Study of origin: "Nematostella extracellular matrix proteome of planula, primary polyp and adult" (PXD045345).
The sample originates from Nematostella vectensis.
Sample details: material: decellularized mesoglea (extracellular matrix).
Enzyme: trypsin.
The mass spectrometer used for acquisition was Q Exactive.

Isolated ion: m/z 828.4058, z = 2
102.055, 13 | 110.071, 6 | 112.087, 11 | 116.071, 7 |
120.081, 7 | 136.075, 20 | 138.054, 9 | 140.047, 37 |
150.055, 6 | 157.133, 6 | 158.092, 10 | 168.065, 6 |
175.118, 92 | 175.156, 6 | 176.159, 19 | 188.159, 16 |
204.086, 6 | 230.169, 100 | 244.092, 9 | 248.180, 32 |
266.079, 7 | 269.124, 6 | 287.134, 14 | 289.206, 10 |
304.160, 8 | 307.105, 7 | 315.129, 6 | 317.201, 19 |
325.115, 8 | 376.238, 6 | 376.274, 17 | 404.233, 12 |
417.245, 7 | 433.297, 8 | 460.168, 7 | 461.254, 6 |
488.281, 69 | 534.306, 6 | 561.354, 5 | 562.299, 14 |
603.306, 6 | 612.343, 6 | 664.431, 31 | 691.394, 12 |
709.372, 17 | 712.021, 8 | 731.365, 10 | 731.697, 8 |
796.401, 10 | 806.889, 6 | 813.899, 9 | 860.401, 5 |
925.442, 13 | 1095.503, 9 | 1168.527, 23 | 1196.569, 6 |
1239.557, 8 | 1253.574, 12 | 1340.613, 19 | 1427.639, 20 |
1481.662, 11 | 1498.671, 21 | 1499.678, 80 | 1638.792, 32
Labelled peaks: whole tag 230.169, y1+ 175.118, y4+ 488.281, b9+ 1168.527, b1+ 317.201, b5+ 709.372, b4+ 562.299, y2-NH3+ 287.134, Imm-E 102.055, b7+ 925.442, b2+ 404.233, Imm-R-NH3 112.087, y6+ 731.365, a1+ 289.206, y1-NH3+ 158.092, b6+ 796.401, y2+ 304.160, b10+ 1239.557, Imm-F 120.081, y3+ 417.245, internal SEQD 460.168, y5+ 603.306, internal QDA 315.129, a2+ 376.238, b3+ 461.254, a4+ 534.306, y7+ 860.401
Candidate: (+229.16)-SSGTFSEQDAIER (confidence 0.99)
Mass error: -1.9 ppm
Cleavages seen: 12 of 12
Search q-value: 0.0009
Protein: Fibronectin type-III domain-containing protein (NEMVEDRAFT_v1g242265, A7S1W3)
Residues: 2051-2063
Measured neutral mass: 1654.797 Da
Specificity: one end was not made by the enzyme